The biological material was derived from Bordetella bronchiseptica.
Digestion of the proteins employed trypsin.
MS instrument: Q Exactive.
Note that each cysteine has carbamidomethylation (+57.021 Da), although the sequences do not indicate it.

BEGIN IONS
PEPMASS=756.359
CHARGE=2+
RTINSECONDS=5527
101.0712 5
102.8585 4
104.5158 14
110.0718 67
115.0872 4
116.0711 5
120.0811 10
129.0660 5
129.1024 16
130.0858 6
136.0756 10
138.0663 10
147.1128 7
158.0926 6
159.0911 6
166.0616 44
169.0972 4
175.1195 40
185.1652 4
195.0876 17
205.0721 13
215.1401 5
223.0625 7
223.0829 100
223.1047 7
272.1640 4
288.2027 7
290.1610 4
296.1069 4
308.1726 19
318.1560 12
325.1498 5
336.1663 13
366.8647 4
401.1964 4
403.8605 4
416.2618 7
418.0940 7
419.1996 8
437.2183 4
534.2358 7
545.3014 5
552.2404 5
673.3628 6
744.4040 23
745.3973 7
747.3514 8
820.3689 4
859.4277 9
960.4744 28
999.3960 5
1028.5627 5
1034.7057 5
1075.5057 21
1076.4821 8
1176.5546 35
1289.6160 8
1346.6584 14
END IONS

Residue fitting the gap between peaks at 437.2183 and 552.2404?
The gap is 115.0221, which matches aspartate (D), residue mass 115.0269.

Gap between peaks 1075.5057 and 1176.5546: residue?
Gap 101.0489: threonine (T), residue mass 101.0477.

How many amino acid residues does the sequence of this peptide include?
13 residues in total.

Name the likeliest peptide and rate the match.
[Formyl]-HGLTDTDAQEQIR
Conf.: probable, 90%

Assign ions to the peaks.
101.07 immonium Q | 110.07 immonium H | 138.07 a1 | 158.09 y1-17 | 166.06 b1 | 175.12 y1 | 195.09 a2 | 205.07 b2-18 | 215.14 internal-LT | 223.08 b2 | 288.20 y2 | 308.17 a3 | 318.16 b3-18 | 336.17 b3 | 416.26 y3 | 419.20 b4-18 | 437.22 b4 | 534.24 b5-18 | 545.30 y4 | 552.24 b5 | 673.36 y5 | 744.40 y6 | 747.35 precursor-18(2+) | 859.43 y7 | 960.47 y8 | 1075.51 y9 | 1176.55 y10 | 1346.66 y12